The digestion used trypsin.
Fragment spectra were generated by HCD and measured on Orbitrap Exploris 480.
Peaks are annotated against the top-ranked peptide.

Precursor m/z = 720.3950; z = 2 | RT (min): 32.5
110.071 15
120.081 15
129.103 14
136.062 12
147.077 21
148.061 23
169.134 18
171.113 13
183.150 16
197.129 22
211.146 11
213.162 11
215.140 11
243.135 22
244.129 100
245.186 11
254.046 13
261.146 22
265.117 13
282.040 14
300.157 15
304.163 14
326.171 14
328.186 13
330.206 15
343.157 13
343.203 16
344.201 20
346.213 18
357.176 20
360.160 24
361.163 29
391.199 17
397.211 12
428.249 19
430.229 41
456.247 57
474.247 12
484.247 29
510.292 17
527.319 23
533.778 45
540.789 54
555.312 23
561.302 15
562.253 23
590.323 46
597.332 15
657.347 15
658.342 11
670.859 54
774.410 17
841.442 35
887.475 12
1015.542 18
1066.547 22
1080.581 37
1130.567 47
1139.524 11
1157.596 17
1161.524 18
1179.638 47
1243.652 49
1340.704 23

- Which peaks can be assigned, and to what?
  148.061  y1+
169.134  a2+
197.129  b2+
243.135  y2-H2O+
261.146  y2+
326.171  internal PLD
357.176  internal LDQ
533.778  b9++
590.323  b10++
670.859  y11++
774.410  y6+
887.475  y7+
1015.542  y8+
1066.547  b9+
1130.567  y9+
1179.638  b10+
1243.652  y10+
1340.704  y11+

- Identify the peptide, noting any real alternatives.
  VPLDQIREDLIE - 99%

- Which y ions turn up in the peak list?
  y1, y2, y6, y7, y8, y9, y10 and y11.